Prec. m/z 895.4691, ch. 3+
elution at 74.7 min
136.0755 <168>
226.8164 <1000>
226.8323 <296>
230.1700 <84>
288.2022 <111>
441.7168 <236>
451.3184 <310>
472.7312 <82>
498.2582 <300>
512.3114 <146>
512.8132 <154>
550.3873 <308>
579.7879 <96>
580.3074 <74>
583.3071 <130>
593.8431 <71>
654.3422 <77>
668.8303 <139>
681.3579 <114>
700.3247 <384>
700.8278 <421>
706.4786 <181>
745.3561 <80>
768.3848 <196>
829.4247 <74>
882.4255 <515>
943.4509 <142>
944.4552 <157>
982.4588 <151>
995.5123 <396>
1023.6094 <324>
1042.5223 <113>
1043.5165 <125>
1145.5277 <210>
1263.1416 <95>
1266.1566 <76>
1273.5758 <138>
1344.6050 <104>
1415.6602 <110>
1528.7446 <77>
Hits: {"(tmtpro)-M(ox)QTFDVGDNAVYPGYGVVK(tmtpro)": "almost certain, 99%"}
Theoretical neutral mass: 2683.3813 Da; Mass error: +1.6 ppm; Share of listed intensity explained: 30%; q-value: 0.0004; Protein match: Putative CarD-like transcriptional regulator (Bd2320, Q6MKR5); Residues: 1-19; Measured neutral mass: 2683.385 Da; Residues whose order the peaks leave open: M1-Q2, F4-D5, G7-V11, P13-Y15, G16-V17
Fragment ions:
- y1, 451.3184
- y2, 550.3873
- y4, 706.4786
- y7, 1023.6094
- y7^2+, 512.3114
- y8^2+, 593.8431
- b2, 580.3074
- b3, 681.3579
- b5, 943.4509
- b6, 1042.5223
- imm Y, 136.0755
- y7^2+ 13C, 512.8132
- b5 13C, 944.4552
- b6 13C, 1043.5165

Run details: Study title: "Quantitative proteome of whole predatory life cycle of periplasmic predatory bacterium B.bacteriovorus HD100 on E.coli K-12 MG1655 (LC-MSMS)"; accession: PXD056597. The origin of the sample is Bdellovibrio bacteriovorus HD100. Experimental condition: strain: HD100 and K-12 MG1655; material: cell pellet; genotype: wild type; medium: Ca/HEPES buffer. The protein sample was treated with trypsin for digestion. Note that the instrument was Orbitrap Fusion Lumos.